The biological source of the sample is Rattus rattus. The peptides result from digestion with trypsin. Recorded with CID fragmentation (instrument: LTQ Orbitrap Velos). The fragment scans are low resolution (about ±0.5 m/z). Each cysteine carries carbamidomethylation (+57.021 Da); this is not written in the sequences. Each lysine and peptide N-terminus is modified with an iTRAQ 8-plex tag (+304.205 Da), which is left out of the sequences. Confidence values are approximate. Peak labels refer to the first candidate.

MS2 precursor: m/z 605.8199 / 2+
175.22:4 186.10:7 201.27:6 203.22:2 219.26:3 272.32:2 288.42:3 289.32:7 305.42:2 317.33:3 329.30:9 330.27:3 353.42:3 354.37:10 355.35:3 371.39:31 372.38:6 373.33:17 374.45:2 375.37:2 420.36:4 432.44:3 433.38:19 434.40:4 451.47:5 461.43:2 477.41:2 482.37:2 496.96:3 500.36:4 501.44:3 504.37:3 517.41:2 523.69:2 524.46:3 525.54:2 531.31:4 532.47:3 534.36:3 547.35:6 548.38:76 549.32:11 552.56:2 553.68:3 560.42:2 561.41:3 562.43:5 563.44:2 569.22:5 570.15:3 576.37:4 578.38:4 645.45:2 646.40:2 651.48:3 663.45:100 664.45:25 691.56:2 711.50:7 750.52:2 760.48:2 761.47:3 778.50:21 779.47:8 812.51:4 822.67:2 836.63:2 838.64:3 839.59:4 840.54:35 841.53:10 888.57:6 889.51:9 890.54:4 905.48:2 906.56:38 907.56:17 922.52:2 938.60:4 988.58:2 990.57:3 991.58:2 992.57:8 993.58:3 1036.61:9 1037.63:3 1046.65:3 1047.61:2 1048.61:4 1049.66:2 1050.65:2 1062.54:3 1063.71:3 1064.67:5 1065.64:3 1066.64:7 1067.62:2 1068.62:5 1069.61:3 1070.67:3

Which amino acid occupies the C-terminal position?
The residue is arginine (R).

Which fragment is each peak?
175.22: y1; 354.37: y3-NH3; 355.35: y3-NH3 isotope; 371.39: y3; 372.38: y3 isotope; 433.38: b1; 434.40: b1 isotope; 482.37: y4-H2O; 500.36: y4; 531.31: b2-NH3; 548.38: b2; 549.32: b2 isotope; 645.45: y5-H2O; 663.45: y5; 664.45: y5 isotope; 711.50: b3; 760.48: y6-H2O; 761.47: y6-NH3; 778.50: y6; 779.47: y6 isotope; 840.54: b4; 841.53: b4 isotope; 1036.61: b6; 1037.63: b6 isotope

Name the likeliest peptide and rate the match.
1) QDYEPVR - 95%